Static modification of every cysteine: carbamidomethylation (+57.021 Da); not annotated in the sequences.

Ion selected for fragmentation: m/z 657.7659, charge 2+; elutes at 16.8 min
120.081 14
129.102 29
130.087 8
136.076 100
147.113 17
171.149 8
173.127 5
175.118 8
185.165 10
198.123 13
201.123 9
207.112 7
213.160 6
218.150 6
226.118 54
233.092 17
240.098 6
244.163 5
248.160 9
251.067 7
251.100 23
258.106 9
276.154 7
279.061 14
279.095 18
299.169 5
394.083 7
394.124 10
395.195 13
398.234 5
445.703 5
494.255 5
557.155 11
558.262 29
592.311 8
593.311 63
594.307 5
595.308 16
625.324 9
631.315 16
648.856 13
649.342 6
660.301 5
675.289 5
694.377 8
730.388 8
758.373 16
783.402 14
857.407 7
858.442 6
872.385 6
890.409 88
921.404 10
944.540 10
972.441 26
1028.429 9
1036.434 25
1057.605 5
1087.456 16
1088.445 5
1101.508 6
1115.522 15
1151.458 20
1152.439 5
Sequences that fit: {"YDDM[+31.9898]VTYM[+15.9949]TK": 0.90}
Bonds covered: 8 of 9; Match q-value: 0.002; Measured neutral mass: 1313.517 Da; Residues the ladder does not order: V5-T6
Interpreted peaks: 136.076 imm. Y, 558.262 y4, 129.102 y1-H2O, 1036.434 y8, 251.100 a2, 1151.458 y9, 279.095 b2, 147.113 y1, 1087.456 y9-CH4SO, 595.308 y5-CH4SO, 758.373 y6, 395.195 y3, 557.155 b4, 394.124 b3, 921.404 y7, 248.160 y2, 130.087 y1-NH3, 694.377 y6-CH4SO, 857.407 y7-CH4SO

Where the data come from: Protein digestion was performed with trypsin. Note that fragmentation was by HCD.